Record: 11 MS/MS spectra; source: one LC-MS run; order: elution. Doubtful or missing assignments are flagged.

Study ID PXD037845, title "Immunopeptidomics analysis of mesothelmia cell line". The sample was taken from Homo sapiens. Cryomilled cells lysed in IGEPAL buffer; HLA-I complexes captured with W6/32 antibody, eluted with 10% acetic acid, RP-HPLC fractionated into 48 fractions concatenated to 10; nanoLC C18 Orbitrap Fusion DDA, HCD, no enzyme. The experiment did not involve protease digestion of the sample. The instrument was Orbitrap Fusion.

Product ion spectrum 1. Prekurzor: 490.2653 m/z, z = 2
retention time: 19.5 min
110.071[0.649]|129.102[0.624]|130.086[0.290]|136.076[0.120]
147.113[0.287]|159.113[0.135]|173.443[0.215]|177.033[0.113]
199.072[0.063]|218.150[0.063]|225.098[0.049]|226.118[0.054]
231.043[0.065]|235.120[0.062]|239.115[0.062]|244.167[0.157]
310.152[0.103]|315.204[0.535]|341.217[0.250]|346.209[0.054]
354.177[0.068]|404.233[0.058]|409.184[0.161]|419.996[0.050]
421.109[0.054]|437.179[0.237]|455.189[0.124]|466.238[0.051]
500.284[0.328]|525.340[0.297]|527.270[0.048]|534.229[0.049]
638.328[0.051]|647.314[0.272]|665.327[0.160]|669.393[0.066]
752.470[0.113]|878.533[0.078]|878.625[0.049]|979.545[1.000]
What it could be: unassigned
Observed mass: 978.516 Da

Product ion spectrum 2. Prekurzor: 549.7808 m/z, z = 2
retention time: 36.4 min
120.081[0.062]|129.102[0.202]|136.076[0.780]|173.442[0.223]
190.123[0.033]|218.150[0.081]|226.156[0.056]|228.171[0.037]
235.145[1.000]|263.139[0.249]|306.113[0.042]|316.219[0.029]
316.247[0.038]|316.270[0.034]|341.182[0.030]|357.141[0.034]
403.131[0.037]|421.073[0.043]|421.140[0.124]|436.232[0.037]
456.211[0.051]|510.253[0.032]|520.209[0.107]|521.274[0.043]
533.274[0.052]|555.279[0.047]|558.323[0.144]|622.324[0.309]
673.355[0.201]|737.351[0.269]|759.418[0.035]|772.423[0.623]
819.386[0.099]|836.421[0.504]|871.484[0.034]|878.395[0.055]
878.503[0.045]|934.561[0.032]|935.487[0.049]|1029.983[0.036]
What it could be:
1. YVVDTGM(ox)VKA, probability 99%
Modified residues: oxidation on M7
Error: +4.0 ppm
Share of listed intensity explained: 77%
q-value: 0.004
Observed mass: 1097.547 Da
Order taken from the database: G6-V8, K9-A10
Fragment annotation:
immonium Y 136.076
y2 218.150
internal VK 228.171
a2 235.145
b2 263.139
internal TGM(ox) 306.113
internal DTGM(ox) 421.140
y5 521.274
y6-CH4SO 558.323
y6 622.324
y7-CH4SO 673.355
y7 737.351
y8-CH4SO 772.423
y8-NH3 819.386
y8 836.421
y9-CH4SO 871.484
y9 935.487

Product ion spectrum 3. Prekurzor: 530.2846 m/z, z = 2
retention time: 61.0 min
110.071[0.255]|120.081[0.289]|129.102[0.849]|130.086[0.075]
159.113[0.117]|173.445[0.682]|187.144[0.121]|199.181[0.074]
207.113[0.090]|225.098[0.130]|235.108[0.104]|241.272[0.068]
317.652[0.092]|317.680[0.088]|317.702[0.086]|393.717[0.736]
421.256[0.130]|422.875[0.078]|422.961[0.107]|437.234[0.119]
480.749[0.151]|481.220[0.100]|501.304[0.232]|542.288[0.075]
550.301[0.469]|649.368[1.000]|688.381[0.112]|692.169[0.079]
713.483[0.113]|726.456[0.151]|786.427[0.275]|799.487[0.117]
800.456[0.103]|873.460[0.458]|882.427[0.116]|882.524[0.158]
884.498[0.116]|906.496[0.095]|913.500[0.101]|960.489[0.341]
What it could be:
1. VSSHVERVF, probability 98%
Modified residues: none
Error: +3.5 ppm
Share of listed intensity explained: 52%
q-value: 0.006
Observed mass: 1058.555 Da
Order taken from the database: R7-F9
Fragment annotation:
immonium H 110.071
immonium F 120.081
a2 159.113
internal SH 225.098
y6²⁺ 393.717
y3 421.256
y7²⁺ 437.234
y8²⁺ 480.749
y4 550.301
y5 649.368
y6 786.427
y7 873.460
y8 960.489

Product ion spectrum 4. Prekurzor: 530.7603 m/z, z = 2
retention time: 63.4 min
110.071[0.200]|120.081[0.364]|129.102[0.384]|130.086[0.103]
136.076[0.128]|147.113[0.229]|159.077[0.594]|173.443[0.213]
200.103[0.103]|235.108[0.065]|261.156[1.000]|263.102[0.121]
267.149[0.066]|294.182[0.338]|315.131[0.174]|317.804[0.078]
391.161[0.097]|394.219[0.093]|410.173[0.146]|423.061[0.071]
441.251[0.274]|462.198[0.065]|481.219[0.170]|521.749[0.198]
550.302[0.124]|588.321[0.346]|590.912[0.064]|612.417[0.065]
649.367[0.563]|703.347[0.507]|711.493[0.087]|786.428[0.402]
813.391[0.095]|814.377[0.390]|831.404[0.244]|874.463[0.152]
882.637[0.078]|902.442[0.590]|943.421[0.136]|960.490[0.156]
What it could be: no peptide assigned
Observed mass: 1059.506 Da

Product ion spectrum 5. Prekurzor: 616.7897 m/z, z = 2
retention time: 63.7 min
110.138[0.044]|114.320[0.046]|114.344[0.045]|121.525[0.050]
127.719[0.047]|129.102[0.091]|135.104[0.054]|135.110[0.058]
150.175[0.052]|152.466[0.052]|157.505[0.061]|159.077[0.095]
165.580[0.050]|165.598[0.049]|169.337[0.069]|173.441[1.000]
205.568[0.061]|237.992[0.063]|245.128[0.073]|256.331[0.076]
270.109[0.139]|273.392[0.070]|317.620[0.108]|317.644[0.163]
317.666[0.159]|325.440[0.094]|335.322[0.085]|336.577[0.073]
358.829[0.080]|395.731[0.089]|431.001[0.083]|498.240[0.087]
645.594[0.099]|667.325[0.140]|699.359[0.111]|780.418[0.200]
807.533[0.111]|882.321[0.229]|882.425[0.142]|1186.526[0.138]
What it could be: unassigned
Observed mass: 1231.565 Da

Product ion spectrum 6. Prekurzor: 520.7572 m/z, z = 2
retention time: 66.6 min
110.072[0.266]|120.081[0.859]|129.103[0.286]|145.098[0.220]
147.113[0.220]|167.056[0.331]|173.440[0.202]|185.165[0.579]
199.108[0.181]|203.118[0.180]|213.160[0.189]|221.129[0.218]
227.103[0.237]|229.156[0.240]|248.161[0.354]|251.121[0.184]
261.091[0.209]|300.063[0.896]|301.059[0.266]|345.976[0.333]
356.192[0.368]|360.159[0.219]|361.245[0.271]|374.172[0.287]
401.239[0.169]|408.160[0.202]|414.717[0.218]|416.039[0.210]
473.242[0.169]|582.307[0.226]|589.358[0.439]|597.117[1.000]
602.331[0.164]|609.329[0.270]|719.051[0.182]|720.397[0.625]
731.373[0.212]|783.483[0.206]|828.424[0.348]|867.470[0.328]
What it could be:
1. TGSWDSFLK, probability 30%
Observed mass: 1039.500 Da
Fragment annotation:
immonium F 120.081
y1-H2O 129.103
y1 147.113
y5 609.329
Probable second peptide in the scan: LVPEFVHSI, 2+, precursor 520.79. Ions: b2 213.160, y3 356.192, y5 602.331, y6 731.373, y7 828.424

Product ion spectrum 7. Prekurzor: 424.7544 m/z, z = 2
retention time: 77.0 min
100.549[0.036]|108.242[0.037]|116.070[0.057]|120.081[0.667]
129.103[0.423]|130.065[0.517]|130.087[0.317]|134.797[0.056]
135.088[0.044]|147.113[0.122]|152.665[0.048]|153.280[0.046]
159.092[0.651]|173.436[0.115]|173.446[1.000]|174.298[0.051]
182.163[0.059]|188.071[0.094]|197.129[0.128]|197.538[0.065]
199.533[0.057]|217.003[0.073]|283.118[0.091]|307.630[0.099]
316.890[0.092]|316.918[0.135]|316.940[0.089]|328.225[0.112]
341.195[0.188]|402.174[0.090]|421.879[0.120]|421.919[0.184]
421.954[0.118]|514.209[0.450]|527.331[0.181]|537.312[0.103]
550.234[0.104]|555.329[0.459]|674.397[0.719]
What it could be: none found
Observed mass: 847.494 Da

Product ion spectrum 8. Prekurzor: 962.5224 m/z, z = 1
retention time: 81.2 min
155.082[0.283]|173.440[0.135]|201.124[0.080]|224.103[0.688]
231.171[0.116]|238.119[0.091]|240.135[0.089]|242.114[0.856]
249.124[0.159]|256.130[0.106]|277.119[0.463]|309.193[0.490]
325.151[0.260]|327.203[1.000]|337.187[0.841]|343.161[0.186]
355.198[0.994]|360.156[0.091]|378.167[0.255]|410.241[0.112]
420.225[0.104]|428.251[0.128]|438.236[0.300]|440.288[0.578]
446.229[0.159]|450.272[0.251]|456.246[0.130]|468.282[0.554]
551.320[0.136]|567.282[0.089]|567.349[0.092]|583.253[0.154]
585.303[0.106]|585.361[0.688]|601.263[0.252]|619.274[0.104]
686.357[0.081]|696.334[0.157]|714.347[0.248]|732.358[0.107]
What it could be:
1. FETPGSILV, probability 90%
Modified residues: none
Error: +3.2 ppm
Share of listed intensity explained: 51%
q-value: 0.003
Observed mass: 961.515 Da
Order taken from the database: F1-E2, P4-S6, L8-V9
Fragment annotation:
internal PGS-H2O 224.103
y2 231.171
internal TPG-H2O 238.119
internal PGS 242.114
a2 249.124
internal TPG 256.130
b2 277.119
internal TPGS 343.161
internal PGSI 355.198
b3 378.167
internal PGSIL 468.282
y6-H2O 567.349
y6 585.361
b6-H2O 601.263
b6 619.274
b7-H2O 714.347
b7 732.358

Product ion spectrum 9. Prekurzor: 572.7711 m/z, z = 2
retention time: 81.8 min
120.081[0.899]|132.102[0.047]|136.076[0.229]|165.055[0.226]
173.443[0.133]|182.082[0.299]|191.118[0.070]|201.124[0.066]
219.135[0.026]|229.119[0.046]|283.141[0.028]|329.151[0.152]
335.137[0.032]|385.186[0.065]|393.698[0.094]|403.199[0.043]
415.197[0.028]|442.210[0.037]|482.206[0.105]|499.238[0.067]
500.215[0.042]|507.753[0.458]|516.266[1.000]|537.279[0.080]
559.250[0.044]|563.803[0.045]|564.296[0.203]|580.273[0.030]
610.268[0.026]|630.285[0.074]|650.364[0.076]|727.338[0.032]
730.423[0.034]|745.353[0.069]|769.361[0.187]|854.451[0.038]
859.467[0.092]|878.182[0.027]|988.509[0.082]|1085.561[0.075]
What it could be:
1. VEQGPSFAFY, probability 90%
Modified residues: none
Error: +3.5 ppm
Share of listed intensity explained: 35%
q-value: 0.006
Observed mass: 1143.528 Da
Order taken from the database: V1-E2, Q3-F7
Fragment annotation:
immonium F 120.081
immonium Y 136.076
y1 182.082
a2 201.124
b2 229.119
internal QGP 283.141
y2 329.151
internal PSFA 403.199
b6-H2O 580.273
b7-H2O 727.338
b7 745.353
Probable second peptide in the scan: REESGARINI, 2+, precursor 572.81. Ions: y1 132.102, b3 415.197, b5 559.250, b6 630.285, y7 730.423, y8 859.467, y9 988.509

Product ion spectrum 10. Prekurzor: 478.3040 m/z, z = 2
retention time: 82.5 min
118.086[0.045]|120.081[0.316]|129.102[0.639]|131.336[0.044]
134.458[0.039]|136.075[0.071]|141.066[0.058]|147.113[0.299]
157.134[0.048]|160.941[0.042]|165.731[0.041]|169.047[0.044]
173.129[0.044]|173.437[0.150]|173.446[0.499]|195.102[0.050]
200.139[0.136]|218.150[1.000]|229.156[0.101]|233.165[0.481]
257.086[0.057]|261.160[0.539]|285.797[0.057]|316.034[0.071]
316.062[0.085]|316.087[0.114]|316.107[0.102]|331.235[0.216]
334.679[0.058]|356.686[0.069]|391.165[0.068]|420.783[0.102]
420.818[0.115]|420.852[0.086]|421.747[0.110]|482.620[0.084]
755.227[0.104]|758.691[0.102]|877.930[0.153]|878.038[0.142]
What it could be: no peptide assigned
Observed mass: 954.593 Da

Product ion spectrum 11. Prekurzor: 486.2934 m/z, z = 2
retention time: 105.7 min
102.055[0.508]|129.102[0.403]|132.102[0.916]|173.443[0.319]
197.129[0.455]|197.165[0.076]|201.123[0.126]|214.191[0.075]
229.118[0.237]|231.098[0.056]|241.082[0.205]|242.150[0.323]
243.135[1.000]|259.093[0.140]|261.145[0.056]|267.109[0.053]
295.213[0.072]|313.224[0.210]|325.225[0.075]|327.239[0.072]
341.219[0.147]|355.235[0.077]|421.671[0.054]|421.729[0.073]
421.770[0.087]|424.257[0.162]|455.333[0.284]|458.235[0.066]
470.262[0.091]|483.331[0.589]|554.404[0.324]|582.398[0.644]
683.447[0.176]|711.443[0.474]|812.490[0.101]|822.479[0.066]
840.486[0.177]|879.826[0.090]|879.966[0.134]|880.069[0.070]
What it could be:
1. KLAGLVEEL, probability 95%
Modified residues: none
Error: +2.4 ppm
Share of listed intensity explained: 75%
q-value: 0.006
Observed mass: 970.572 Da
Order taken from the database: K1-A3, G4-L5
Fragment annotation:
immonium E 102.055
y1 132.102
internal VE-CO 201.123
a2 214.191
internal VE 229.118
internal EE-CO 231.098
internal EE-H2O 241.082
internal LAG 242.150
y2-H2O 243.135
internal EE 259.093
y2 261.145
b3-H2O 295.213
b3 313.224
internal AGLV 341.219
internal LAGL 355.235
a5 455.333
b5 483.331
a6 554.404
b6 582.398
a7 683.447
b7 711.443
a8 812.490
b8-H2O 822.479
b8 840.486